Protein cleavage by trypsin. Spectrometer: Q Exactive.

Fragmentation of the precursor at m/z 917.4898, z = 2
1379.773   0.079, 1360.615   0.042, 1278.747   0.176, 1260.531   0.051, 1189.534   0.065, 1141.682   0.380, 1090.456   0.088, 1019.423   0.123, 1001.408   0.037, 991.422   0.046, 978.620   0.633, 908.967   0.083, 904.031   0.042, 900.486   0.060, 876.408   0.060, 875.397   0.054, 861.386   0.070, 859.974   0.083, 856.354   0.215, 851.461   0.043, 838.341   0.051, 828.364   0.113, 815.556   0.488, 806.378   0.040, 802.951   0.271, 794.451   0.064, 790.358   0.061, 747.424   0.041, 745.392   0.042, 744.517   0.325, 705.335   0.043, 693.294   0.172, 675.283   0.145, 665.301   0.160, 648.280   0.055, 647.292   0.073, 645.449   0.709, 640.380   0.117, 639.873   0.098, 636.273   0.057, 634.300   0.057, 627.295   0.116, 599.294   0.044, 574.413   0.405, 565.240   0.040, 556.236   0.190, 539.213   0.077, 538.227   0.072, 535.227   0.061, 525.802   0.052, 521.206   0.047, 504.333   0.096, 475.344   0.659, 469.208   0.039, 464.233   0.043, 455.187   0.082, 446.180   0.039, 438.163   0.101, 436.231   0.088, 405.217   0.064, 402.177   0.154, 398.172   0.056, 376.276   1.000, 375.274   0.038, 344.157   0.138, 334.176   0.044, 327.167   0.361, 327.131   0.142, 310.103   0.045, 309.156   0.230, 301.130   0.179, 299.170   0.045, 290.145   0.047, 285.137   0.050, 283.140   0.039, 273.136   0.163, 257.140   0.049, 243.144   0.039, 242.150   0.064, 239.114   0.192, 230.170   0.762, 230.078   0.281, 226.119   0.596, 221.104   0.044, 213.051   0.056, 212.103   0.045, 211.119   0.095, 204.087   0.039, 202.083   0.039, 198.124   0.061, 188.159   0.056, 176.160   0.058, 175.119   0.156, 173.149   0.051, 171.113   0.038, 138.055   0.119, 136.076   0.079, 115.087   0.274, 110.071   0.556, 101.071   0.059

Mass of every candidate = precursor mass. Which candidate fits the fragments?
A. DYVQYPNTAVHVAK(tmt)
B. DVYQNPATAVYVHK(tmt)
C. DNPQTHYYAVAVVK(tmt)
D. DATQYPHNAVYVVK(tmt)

It's C: DNPQTHYYAVAVVK(tmt). Per candidate, the matched b and y ions number 2 for A, 2 for B, 22 for C and 4 for D.

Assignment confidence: 99%
Peak labels: 376.276 (y1); 230.170 (whole tag); 645.449 (y4); 475.344 (y2); 978.620 (y7); 226.119 (int(PQ)); 110.071 (imm(H)); 815.556 (y6); 574.413 (y3); 1141.682 (y8); 327.167 (int(PQT)); 744.517 (y5); 230.078 (b2); 802.951 (y12^2+); 309.156 (int(PQT-H2O)); 856.354 (b7); 239.114 (int(TH)); 556.236 (b5); 301.130 (int(HY)); 1278.747 (y9); 693.294 (b6); 273.136 (int(HY-CO)); 665.301 (a6); 402.177 (int(THY)); 675.283 (b6-H2O); 327.131 (b3); 1019.423 (b8); 640.380 (y9^2+ isotope); 828.364 (a7); 438.163 (b4-NH3); 639.873 (y9^2+); 211.119 (int(TH-CO)); 1090.456 (b9); 908.967 (parent-NH3^2+); 859.974 (y13^2+); 455.187 (b4); 136.076 (imm(Y)); 1379.773 (y10); 539.213 (b5-NH3); 538.227 (b5-H2O); 1189.534 (b10); 405.217 (int(YAVA)); 242.150 (int(AVA)); 198.124 (int(PQ-CO)); 535.227 (int(HYYA)); 101.071 (imm(Q)); 398.172 (int(YYA)); 213.051 (b2-NH3); 838.341 (b7-H2O); 991.422 (a8); 212.103 (int(NP)); 310.103 (b3-NH3); 334.176 (int(YAV)); 221.104 (int(TH-H2O)); 851.461 (y13-NH3^2+); 565.240 (int(THYY)); 202.083 (a2); 171.113 (int(AV)); 1001.408 (b8-H2O)